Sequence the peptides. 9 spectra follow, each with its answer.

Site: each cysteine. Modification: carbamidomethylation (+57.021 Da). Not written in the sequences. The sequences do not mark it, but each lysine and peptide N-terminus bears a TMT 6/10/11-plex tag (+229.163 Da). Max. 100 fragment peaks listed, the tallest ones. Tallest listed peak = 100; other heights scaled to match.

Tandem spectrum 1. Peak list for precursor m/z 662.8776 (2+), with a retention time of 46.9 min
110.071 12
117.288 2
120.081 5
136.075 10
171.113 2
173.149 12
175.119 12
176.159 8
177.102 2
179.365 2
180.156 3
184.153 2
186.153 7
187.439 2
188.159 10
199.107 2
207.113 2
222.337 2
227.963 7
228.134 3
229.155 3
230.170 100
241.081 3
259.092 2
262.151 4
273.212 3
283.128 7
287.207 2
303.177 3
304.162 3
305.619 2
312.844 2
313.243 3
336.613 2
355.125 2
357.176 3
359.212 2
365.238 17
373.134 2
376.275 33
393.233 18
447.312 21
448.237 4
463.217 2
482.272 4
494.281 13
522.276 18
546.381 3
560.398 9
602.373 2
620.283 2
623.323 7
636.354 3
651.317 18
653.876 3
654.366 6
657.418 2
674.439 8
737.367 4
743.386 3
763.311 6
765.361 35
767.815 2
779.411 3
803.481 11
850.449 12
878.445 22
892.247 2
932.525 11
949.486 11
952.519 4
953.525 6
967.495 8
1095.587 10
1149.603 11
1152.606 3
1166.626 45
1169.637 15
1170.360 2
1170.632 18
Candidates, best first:
1) YEENLAK: near certain, 99%
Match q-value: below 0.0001
Residues whose order the peaks leave open: none
Annotation:
376.275	y1
447.312	y2
560.398	y3
674.439	y4
803.481	y5
932.525	y6
393.233	b1
522.276	b2
651.317	b3
765.361	b4
878.445	b5
949.486	b6
657.418	y4-NH3
365.238	a1
494.281	a2
623.323	a3
737.367	a4
850.449	a5
653.876	precursor-H2O 2+
654.366	precursor-NH3 2+
355.125	internal EEN-H2O
357.176	internal ENL
373.134	internal EEN
136.075	imm Y
230.170	whole tag

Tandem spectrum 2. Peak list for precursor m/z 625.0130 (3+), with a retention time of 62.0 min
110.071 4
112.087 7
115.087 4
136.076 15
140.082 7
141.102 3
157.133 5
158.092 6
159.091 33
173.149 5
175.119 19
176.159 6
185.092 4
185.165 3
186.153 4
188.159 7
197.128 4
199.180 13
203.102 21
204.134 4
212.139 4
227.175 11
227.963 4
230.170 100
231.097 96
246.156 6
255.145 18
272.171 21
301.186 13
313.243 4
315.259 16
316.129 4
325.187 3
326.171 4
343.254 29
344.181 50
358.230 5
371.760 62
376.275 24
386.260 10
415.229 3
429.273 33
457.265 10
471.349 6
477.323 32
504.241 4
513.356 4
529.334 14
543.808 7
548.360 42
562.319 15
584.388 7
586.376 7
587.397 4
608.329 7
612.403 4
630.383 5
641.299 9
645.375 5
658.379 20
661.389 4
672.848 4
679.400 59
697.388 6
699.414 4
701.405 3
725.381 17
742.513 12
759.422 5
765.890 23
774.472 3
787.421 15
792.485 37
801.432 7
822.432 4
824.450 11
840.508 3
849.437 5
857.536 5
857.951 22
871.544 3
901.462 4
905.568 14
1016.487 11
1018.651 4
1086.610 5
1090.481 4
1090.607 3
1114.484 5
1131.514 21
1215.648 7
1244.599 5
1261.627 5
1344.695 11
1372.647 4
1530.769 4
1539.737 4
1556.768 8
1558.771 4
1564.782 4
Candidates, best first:
1) LWEENDDLKPR: near certain, 99%
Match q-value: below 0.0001
Residues whose order the peaks leave open: none
Annotation:
175.119	y1
272.171	y2
742.513	y4
371.760	y4 2+
857.536	y5
429.273	y5 2+
1086.610	y7
543.808	y7 2+
1215.648	y8
608.329	y8 2+
1344.695	y9
672.848	y9 2+
1530.769	y10
765.890	y10 2+
343.254	b1
529.334	b2
658.379	b3
787.421	b4
901.462	b5
1016.487	b6
1131.514	b7
1244.599	b8
801.432	b9 2+
158.092	y1-NH3
255.145	y2-NH3
612.403	y3-NH3
840.508	y5-NH3
1114.484	b7-NH3
315.259	a1
630.383	a3
759.422	a4
586.376	internal DLK
701.405	internal DDLK
112.087	imm R-NH3
159.091	imm W
230.170	whole tag

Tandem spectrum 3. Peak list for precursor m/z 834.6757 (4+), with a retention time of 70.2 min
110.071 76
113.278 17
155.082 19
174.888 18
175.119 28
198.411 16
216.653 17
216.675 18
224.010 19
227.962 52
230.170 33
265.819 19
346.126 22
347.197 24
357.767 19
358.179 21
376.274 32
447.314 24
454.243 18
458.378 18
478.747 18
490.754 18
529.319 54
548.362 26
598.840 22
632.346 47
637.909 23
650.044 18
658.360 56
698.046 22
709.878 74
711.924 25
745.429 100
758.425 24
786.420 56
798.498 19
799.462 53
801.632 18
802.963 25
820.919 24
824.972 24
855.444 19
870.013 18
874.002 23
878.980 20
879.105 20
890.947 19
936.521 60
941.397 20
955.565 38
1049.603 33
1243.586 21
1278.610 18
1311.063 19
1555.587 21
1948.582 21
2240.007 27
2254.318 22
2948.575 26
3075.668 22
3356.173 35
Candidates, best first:
1) IGEEQSTEDAEDGPPELLFIHGGHTAK: very likely, 90%
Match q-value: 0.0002
Residues whose order the peaks leave open: I1-E3, S6-P14, P15-E16, G22-H24
Annotation:
376.274	y1
447.314	y2
548.362	y3
799.462	y6
936.521	y7
1049.603	y8
598.840	y9 2+
711.924	y11 2+
824.972	y13 2+
529.319	b3
658.360	b4
786.420	b5
855.444	b6-H2O
758.425	a5
346.126	internal TED
110.071	imm H
230.170	whole tag

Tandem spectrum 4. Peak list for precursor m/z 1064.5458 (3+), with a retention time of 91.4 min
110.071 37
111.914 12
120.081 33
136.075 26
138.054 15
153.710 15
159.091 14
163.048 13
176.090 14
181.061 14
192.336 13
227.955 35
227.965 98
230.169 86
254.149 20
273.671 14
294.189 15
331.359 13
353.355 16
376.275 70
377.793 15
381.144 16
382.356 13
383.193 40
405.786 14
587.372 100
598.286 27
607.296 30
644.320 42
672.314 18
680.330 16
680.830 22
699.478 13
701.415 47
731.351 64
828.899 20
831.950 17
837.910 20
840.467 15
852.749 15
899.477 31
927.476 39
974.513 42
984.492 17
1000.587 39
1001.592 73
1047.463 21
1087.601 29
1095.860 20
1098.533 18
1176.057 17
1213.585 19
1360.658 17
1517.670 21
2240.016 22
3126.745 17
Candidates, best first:
1) GNENSPVGNNFSNLFANVLGSENPNK: very likely, 90%
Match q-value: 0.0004
Residues whose order the peaks leave open: G1-N4, P6-V7, N10-V18, G20-E22, P24-N25
Annotation:
376.275	y1
587.372	y3
294.189	y3 2+
701.415	y4
974.513	y7
1087.601	y8
644.320	b4
731.351	b5
927.476	b7
984.492	b8
1098.533	b9
899.477	y6-H2O
254.149	internal PVG
120.081	imm F
230.169	whole tag

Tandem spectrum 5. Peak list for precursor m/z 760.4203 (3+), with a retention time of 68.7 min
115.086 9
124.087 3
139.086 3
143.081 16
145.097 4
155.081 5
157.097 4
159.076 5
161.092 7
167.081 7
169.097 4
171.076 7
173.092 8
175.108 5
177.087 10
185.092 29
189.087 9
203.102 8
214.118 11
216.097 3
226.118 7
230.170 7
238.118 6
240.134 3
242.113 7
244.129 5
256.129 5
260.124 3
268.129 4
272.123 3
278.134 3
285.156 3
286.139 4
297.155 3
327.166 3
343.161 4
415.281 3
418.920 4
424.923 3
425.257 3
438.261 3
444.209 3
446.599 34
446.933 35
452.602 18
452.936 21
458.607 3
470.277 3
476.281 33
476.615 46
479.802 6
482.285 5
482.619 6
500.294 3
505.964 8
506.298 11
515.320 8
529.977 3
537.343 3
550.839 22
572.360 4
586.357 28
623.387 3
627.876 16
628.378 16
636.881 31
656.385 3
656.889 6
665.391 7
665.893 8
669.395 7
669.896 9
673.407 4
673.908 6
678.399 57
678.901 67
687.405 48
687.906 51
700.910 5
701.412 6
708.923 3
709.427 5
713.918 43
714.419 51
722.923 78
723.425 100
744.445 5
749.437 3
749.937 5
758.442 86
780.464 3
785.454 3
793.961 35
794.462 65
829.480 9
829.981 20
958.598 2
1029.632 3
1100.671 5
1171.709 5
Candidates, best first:
1) LKEEAAATTAAAAAATTTSA: near certain, 99%
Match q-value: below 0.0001
Residues whose order the peaks leave open: L1-E3, A14-T17, S19-A20
Annotation:
177.087	y2
278.134	y3
415.281	b3 2+
958.598	b4
479.802	b4 2+
1029.632	b5
515.320	b5 2+
1100.671	b6
550.839	b6 2+
1171.709	b7
586.357	b7 2+
636.881	b8 2+
687.405	b9 2+
722.923	b10 2+
758.442	b11 2+
793.961	b12 2+
829.480	b13 2+
159.076	y2-H2O
260.124	y3-H2O
627.876	b8-H2O 2+
678.399	b9-H2O 2+
713.918	b10-H2O 2+
749.437	b11-H2O 2+
785.454	b12-NH3 2+
115.086	internal AA-CO
143.081	internal AA
145.097	internal AT-CO
155.081	internal AT-H2O
161.092	internal TS-CO
171.076	internal TS-H2O
173.092	internal AT
175.108	internal TT-CO
185.092	internal TT-H2O
189.087	internal TS
203.102	internal TT
214.118	internal AAA
226.118	internal AAT-H2O
244.129	internal AAT
272.123	internal EAA
285.156	internal AAAA
343.161	internal EAAA
230.170	whole tag
628.378	b8-H2O 2+ M+1
678.901	b9-H2O 2+ M+1
687.906	b9 2+ M+1
714.419	b10-H2O 2+ M+1
723.425	b10 2+ M+1
794.462	b12 2+ M+1

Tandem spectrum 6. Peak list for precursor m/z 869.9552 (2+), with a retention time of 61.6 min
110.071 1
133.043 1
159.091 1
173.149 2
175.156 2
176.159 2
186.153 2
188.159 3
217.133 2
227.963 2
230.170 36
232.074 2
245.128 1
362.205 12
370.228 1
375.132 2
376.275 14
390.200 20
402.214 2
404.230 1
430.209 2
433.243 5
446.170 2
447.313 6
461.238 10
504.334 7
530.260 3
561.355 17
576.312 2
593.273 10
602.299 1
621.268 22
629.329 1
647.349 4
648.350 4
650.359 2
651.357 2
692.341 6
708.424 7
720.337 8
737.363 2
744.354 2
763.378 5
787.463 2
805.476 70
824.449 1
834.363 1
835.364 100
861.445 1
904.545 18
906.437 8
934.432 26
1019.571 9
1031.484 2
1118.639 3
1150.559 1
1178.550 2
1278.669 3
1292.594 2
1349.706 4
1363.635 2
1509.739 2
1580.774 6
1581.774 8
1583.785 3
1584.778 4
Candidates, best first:
1) CACVDVPFGGAK: near certain, 99%
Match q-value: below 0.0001
Residues whose order the peaks leave open: none
Annotation:
376.275	y1
447.313	y2
504.334	y3
561.355	y4
708.424	y5
805.476	y6
904.545	y7
1019.571	y8
1118.639	y9
1278.669	y10
1349.706	y11
390.200	b1
461.238	b2
621.268	b3
720.337	b4
835.364	b5
934.432	b6
1031.484	b7
1178.550	b8
1292.594	b10
1363.635	b11
362.205	a1
433.243	a2
593.273	a3
692.341	a4
906.437	a6
1150.559	a8
861.445	precursor-NH3 2+
217.133	internal PF-CO
232.074	internal AC
245.128	internal PF
375.132	internal CVD
430.209	internal PFGGA
446.170	internal ACVD
133.043	imm C(cam)
230.170	whole tag

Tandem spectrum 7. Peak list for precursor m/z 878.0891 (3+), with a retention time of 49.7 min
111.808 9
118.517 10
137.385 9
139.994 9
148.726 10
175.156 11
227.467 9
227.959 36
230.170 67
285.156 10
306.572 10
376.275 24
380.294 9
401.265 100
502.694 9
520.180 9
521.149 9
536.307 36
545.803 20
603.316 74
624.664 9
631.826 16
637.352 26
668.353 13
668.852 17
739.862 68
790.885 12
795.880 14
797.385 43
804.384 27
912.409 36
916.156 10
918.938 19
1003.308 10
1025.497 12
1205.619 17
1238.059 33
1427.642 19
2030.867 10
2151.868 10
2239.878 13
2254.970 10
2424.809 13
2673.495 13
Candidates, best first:
1) KVDCEDGTDELDCTCK: near certain, 99%
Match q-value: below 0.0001
Residues whose order the peaks leave open: K1-D3, C4-E5, T8-D9
Annotation:
376.275	y1
536.307	y2
637.352	y3
797.385	y4
912.409	y5
1025.497	y6
1427.642	y10
401.265	b3 2+
545.803	b5 2+
1205.619	b6
603.316	b6 2+
631.826	b7 2+
739.862	b9 2+
804.384	b10 2+
795.880	b10-NH3 2+
230.170	whole tag

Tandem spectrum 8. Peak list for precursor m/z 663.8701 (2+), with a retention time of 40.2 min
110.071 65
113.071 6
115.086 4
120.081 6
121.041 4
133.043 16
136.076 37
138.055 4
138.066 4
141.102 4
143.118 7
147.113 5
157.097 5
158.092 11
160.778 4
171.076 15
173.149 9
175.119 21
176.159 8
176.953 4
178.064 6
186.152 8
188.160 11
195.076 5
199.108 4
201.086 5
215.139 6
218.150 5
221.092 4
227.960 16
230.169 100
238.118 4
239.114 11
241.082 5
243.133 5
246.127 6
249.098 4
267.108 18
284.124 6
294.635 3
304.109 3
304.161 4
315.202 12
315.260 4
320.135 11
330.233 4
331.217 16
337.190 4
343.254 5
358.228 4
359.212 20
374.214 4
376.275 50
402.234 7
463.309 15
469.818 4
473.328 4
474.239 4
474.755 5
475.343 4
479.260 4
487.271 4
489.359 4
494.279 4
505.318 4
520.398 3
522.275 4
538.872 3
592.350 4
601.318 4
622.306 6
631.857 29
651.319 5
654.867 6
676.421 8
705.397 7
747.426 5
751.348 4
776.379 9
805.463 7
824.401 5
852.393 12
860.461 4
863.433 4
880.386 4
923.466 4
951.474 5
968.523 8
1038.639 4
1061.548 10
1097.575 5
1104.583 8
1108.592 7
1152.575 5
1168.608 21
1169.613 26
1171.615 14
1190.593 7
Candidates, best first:
1) EYENSVK: very likely, 95%
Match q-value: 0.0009
Residues whose order the peaks leave open: N4-S5
Annotation:
376.275	y1
475.343	y2
676.421	y4
805.463	y5
968.523	y6
359.212	b1
522.275	b2
651.319	b3
852.393	b5
331.217	a1
494.279	a2
824.401	a5
654.867	precursor-H2O 2+
136.076	imm Y
230.169	whole tag

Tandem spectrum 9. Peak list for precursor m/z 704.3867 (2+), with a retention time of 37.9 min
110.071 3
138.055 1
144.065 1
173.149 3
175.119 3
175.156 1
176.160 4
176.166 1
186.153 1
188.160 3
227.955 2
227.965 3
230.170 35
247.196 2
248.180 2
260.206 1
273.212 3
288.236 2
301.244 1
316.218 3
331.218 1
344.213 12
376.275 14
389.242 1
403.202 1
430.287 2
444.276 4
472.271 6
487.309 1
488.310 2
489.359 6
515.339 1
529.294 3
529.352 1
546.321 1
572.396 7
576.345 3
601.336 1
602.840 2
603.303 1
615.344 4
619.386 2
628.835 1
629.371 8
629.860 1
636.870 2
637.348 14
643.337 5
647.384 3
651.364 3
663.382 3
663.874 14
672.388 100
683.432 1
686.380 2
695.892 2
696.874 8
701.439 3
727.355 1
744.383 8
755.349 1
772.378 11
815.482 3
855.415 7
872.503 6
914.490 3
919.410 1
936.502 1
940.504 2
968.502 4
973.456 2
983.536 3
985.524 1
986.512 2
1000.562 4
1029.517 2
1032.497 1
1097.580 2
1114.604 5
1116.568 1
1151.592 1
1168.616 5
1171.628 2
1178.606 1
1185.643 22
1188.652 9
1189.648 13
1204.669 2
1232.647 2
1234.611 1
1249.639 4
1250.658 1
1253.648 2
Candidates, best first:
1) NQGNEM[+15.9949]LK: very likely, 90%
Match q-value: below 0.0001
Residues whose order the peaks leave open: none
Annotation:
376.275	y1
489.359	y2
936.502	y6
344.213	b1
472.271	b2
529.294	b3
643.337	b4
772.378	b5
919.410	b6
1032.497	b7
572.396	y3-CH4SO
701.439	y4-CH4SO
815.482	y5-CH4SO
872.503	y6-CH4SO
1000.562	y7-CH4SO
755.349	b5-NH3
855.415	b6-CH4SO
968.502	b7-CH4SO
316.218	a1
444.276	a2
615.344	a4
744.383	a5
672.388	precursor-CH4SO 2+
230.170	whole tag

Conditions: The sample was taken from Drosophila melanogaster. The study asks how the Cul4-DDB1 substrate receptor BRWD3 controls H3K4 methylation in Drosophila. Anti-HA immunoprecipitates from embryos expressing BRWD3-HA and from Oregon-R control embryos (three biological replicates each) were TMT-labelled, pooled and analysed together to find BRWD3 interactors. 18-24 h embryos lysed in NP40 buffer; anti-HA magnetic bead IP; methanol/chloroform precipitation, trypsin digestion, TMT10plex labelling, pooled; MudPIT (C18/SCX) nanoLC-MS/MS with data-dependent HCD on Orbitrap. The sample: material: embryos; time: 18-24 h after egg laying; extract: anti-HA immunoprecipitation; mixed conditions: BRWD3-HA IP and Oregon-R control IP, 3 replicates each. Digestion: trypsin. The peptide ions were fragmented by HCD; the mass spectrometer was Orbitrap Fusion.